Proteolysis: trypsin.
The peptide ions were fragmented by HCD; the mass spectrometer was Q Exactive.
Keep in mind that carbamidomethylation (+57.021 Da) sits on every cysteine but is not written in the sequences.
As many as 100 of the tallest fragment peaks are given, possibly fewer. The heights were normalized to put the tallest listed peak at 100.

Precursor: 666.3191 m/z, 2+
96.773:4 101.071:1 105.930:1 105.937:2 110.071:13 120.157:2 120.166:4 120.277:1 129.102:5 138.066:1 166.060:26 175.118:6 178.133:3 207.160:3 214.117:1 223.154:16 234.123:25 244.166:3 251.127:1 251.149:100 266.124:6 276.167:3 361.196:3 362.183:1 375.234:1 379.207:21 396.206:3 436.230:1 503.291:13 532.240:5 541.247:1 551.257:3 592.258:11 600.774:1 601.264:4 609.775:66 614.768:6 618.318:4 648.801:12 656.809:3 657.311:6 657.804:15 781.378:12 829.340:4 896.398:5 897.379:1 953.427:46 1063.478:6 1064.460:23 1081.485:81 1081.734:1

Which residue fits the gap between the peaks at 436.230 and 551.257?
A gap of 115.027 fits aspartate (D), residue mass 115.027.

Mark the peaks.
101.07  imm. Q
110.07  imm. H
175.12  y_1
223.15  a_2
251.15  b_2
266.12  int. HQ
276.17  y_2
361.20  b_3-H2O
362.18  b_3-NH3
375.23  y_3
379.21  b_3
436.23  b_4
503.29  y_4
532.24  y_9-H2O++
541.25  y_9++
551.26  b_5
600.77  y_10-H2O++
601.26  y_10-NH3++
609.78  y_10++
618.32  y_5
657.31  p-H2O++
657.80  p-NH3++
781.38  y_6
829.34  b_7
896.40  y_7
953.43  y_8
1063.48  y_9-H2O
1064.46  y_9-NH3
1081.49  y_9

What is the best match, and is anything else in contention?
LHQGDYDQVTR
ID confidence: secure